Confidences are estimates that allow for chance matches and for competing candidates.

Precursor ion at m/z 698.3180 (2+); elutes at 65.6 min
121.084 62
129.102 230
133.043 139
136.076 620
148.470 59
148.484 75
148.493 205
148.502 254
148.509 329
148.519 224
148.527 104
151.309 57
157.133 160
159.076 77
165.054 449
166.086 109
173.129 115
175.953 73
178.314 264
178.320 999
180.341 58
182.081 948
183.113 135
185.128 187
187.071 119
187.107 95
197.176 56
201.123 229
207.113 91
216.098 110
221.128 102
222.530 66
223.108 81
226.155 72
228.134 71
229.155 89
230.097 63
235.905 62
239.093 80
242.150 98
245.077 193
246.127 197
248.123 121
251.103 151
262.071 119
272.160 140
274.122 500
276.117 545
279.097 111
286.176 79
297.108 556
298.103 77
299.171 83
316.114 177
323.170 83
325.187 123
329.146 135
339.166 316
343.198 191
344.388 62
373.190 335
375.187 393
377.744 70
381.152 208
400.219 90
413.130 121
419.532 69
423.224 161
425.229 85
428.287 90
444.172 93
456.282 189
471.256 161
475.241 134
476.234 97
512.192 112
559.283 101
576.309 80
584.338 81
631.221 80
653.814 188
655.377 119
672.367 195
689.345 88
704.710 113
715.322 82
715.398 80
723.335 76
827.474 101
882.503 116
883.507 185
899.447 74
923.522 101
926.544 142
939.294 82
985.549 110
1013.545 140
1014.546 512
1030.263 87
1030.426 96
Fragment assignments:
182.08 y1+
136.08 imm Y
297.11 y2+
343.20 b4+
456.28 b5+
185.13 b2+
316.11 internal AED
157.13 a2+
272.16 internal ITG
329.15 internal QAE
325.19 b4-H2O+
655.38 b7+
279.10 y2-H2O+
444.17 internal QAED
428.29 a5+
400.22 internal TGLQ
299.17 internal GLQ
584.34 b6+
286.18 b3+
298.10 internal AED-H2O
899.45 b9+
Ranked matches:
1. AITGLQAEDEADY, 0.99
Molecular formula: C59H90N14O25
Matched intensity: 26%
Protein match: Immunoglobulin lambda variable 1-40 (IGLV1-40, P01703)
Neutral mass: 1394.621 Da

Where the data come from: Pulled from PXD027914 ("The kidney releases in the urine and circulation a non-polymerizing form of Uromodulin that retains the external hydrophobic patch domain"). The sample is from Homo sapiens. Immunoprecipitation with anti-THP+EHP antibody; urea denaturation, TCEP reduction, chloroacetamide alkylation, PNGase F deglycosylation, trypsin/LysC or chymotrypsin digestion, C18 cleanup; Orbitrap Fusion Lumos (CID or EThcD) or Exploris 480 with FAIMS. Conditions of this sample: method: Orbitrap Fusion Lumos, chymotrypsin digest, EThcD. The digestion used chymotrypsin. Which fragmentation method? HCD.